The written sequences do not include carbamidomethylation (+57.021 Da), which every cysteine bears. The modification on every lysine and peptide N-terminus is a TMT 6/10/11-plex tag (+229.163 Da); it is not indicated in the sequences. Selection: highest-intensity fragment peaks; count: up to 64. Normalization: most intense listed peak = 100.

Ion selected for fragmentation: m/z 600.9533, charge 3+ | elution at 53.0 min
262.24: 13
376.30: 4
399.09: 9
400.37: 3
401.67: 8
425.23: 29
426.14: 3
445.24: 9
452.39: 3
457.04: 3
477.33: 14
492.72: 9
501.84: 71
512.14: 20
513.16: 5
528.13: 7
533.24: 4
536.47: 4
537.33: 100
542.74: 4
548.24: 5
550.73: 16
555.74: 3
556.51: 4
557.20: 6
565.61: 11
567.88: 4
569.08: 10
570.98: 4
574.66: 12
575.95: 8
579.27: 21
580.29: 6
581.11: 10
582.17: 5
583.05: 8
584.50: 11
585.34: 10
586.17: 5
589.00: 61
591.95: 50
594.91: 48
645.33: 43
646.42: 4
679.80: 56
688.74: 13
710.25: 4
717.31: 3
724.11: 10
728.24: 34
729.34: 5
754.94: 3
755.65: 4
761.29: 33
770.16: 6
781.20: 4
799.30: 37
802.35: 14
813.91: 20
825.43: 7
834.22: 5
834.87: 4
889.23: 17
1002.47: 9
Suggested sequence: ESAEADGLAESSYSR [0.99]
Chemical formula: C71[13C]4H118N19[15N]O31; Mass error: +0.2 ppm; Intensity explained: 61%; Bond coverage: 8 of 14; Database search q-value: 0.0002; Protein: Microtubule cross-linking factor 2 (Mtcl2, E1U8D0); Location: 1285-1299; Protein's organism: Mus musculus
Fragment ions:
262.24: 13 y2
376.30: 4 n/a
399.09: 9 n/a
400.37: 3 y7^2
401.67: 8 n/a
425.23: 29 y3
426.14: 3 y3 13C
445.24: 9 b7^2
452.39: 3 n/a
457.04: 3 n/a
477.33: 14 n/a
492.72: 9 b8-H2O^2
501.84: 71 b8^2
512.14: 20 y4
513.16: 5 y4 13C
528.13: 7 n/a
533.24: 4 n/a
536.47: 4 n/a
537.33: 100 b9^2
542.74: 4 y10^2
548.24: 5 n/a
550.73: 16 n/a
555.74: 3 n/a
556.51: 4 n/a
557.20: 6 n/a
565.61: 11 n/a
567.88: 4 n/a
569.08: 10 n/a
570.98: 4 n/a
574.66: 12 n/a
575.95: 8 n/a
579.27: 21 n/a
580.29: 6 n/a
581.11: 10 y5-H2O
582.17: 5 n/a
583.05: 8 n/a
584.50: 11 n/a
585.34: 10 n/a
586.17: 5 n/a
589.00: 61 n/a
591.95: 50 n/a
594.91: 48 precursor-H2O^3
645.33: 43 b11^2
646.42: 4 n/a
679.80: 56 b12-H2O^2
688.74: 13 b12^2
710.25: 4 y6-H2O
717.31: 3 b5
724.11: 10 n/a
728.24: 34 y6
729.34: 5 y6 13C
754.94: 3 n/a
755.65: 4 n/a
761.29: 33 b13-H2O^2
770.16: 6 n/a
781.20: 4 n/a
799.30: 37 y7
802.35: 14 n/a
813.91: 20 b14^2
825.43: 7 n/a
834.22: 5 n/a
834.87: 4 n/a
889.23: 17 b7
1002.47: 9 b8

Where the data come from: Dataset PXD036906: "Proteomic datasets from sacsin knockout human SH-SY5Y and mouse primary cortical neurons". The sample comes from Mus musculus. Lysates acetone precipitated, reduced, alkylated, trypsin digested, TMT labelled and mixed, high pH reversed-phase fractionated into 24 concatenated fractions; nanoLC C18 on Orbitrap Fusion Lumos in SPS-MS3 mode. Digestion protease: trypsin. Fragmented by CID. Low-resolution MS/MS; allow 0.5 m/z on fragment masses.